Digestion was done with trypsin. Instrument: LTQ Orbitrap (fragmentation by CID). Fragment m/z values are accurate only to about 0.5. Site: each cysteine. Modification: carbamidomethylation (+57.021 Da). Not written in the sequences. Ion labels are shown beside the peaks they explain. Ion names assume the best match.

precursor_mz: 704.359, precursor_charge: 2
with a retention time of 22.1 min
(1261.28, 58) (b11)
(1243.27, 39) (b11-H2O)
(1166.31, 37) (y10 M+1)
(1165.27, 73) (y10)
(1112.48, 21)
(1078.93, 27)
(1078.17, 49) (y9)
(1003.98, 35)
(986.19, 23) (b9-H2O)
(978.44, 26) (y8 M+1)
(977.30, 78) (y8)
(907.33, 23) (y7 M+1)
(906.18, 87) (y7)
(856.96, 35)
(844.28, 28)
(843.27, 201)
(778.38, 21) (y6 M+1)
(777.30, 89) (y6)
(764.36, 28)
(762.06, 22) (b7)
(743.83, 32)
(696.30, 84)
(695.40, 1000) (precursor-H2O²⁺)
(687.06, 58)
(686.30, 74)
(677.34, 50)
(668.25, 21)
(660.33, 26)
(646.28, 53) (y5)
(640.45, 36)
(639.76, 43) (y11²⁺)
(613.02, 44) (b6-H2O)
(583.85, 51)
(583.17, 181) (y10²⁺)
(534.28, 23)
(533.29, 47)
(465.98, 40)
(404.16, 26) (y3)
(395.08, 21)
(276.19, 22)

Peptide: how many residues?
12 residues.

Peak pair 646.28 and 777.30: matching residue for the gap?
The gap equals 131.02 and corresponds to methionine (M), which has a residue mass of 131.04.

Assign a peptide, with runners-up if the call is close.
1. ELSTAEMIEKEK: very strong

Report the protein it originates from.
Large ribosomal subunit protein uL29 (rpmC, A0A2T5IP75), residues 8 to 19.